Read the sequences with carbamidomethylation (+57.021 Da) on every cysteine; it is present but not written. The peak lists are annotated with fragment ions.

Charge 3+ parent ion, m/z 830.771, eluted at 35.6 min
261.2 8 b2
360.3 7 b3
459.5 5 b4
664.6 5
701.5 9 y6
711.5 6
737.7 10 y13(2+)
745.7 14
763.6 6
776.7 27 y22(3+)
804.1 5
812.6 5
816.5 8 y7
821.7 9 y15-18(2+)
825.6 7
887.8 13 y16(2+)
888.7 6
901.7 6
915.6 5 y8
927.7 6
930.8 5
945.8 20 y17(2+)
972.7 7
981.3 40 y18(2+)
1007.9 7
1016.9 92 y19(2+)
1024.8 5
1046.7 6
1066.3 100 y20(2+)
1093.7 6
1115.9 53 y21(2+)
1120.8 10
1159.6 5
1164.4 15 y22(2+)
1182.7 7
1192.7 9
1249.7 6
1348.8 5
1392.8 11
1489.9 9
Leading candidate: YPVVAADDADRVVGFVDAKDVLR
Confidence: 0.99
Monoisotopic mass: 2489.2914 Da | Precursor neutral mass: 2489.291 Da | Stretches of unproven order: D8-D10, R11-F15, A18-R23

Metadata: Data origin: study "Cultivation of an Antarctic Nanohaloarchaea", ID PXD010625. Experimental condition: run type: fraction series; organism: Candidatus Nanohaloarchaeum antarcticus with Halorubrum lacusprofundi (enrichment co-culture); material: cells (whole cell protein extract); extract: SDS-PAGE gel slice, in-gel trypsin digest; fraction: gel slice 52-95 kDa. Cleaved with trypsin. The measurements were made on Orbitrap Fusion Lumos. Fragment tolerance: 0.5 m/z.